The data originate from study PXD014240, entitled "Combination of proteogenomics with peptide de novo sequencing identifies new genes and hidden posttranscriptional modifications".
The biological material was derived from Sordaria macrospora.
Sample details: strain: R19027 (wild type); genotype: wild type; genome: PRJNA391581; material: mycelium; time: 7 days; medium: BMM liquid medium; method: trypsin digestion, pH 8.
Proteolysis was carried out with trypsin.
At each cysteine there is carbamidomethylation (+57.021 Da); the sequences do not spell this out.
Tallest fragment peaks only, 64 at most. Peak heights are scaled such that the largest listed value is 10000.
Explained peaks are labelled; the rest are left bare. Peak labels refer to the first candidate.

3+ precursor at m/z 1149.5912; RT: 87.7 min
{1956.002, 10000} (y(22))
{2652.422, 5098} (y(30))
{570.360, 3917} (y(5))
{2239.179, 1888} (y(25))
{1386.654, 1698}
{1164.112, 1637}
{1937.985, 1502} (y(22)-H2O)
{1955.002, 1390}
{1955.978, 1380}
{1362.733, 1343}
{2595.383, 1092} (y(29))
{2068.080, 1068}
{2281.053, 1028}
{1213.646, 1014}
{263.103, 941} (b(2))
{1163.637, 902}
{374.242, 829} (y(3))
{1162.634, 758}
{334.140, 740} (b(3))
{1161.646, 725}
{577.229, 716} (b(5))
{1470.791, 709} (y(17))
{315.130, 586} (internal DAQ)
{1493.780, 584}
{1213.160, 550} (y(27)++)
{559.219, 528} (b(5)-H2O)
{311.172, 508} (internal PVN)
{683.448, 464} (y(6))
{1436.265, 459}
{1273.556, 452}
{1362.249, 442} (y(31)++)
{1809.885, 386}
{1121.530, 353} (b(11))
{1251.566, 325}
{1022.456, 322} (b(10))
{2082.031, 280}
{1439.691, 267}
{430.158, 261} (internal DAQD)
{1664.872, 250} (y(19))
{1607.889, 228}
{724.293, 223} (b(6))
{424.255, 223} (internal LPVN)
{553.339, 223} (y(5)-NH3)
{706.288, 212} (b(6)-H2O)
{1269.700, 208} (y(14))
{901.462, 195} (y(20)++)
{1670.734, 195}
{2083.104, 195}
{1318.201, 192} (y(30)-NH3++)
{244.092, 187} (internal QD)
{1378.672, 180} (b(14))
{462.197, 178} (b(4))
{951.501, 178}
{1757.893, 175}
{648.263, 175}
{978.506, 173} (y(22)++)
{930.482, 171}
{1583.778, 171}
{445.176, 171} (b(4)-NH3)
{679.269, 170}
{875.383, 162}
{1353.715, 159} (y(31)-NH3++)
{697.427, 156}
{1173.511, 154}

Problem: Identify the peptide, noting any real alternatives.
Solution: FDAQDFAGGLVSGLIPGHGHGSGTGGSGGGLLPVNLK [0.99]